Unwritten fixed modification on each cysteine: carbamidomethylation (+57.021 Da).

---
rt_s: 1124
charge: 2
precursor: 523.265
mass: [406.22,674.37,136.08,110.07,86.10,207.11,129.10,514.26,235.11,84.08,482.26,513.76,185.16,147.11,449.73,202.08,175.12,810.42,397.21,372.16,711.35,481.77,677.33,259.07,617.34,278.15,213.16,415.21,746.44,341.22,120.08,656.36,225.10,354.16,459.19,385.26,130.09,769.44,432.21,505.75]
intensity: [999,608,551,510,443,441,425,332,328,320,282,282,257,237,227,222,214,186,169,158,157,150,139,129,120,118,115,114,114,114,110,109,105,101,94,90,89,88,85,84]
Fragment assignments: 175.12 y1; 617.34 y5; 674.37 y6; 406.22 y7(2+); 449.73 y8(2+); 235.11 b2; 656.36 y6-H2O; 397.21 y7-H2O(2+); 354.16 b3-H2O; 207.11 a2; 514.26 prec-H2O(2+); 225.10 int(SH); 86.10 immonium L/I; 110.07 immonium H; 120.08 immonium F
Peptide call: FSHGTMPIR - 99%
Molecular formula: C46H72N14O12S | Share of listed intensity explained: 51% | Bonds covered: 5 of 8 | Measured neutral mass: 1044.515 Da | Residues whose order the peaks leave open: T5-I8

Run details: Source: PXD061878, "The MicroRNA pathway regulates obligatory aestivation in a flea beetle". Sample species: Psylliodes chrysocephalus. Sample details: material: whole body, adult females (pool of 4). Protein cleavage by trypsin. Fragmentation by HCD; spectra measured on Q Exactive.